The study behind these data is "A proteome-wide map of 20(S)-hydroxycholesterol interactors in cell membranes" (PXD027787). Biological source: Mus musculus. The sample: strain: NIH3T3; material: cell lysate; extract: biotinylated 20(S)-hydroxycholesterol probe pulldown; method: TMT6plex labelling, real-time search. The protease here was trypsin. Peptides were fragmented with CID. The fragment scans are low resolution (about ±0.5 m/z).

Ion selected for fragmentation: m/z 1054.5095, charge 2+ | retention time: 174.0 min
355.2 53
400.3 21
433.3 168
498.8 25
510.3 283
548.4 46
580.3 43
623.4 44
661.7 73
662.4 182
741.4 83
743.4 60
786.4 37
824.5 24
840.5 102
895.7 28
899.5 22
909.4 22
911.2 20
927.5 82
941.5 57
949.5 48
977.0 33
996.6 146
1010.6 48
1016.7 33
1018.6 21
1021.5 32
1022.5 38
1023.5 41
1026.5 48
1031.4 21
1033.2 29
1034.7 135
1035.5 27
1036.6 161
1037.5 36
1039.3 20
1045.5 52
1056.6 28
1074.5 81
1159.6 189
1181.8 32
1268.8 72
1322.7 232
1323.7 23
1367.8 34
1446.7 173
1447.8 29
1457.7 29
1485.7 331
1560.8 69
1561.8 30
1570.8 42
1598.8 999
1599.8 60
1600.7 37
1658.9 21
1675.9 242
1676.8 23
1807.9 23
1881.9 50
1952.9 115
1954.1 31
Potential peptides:
- [TMT6plex]-AVFDGNYYYYLPWAH	very strong
Modifications: a TMT 6/10/11-plex tag on the N-terminus | Precursor mass error: +0.1 ppm | Intensity explained: 58% | Backbone bonds with an ion: 10 of 14 | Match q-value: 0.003 | From protein: Myoferlin (Myof, Q69ZN7) | Protein positions: 609-623 | Taxon: Mus musculus | Peptide ends: one end was not made by the enzyme
Peak assignments:
400.3	b(2)
510.3	y(4)
623.4	y(5)
662.4	b(4)
786.4	y(6)
949.5	y(7)
996.6	b(7)
1045.5	precursor-H2O++
1159.6	b(8)
1322.7	b(9)
1323.7	b(9) isotope
1446.7	y(11)
1447.8	y(11) isotope
1457.7	a(10)
1485.7	b(10)
1570.8	a(11)
1598.8	b(11)
1599.8	b(11) isotope
1807.9	y(14)
1881.9	b(13)
1952.9	b(14)
1954.1	b(14) isotope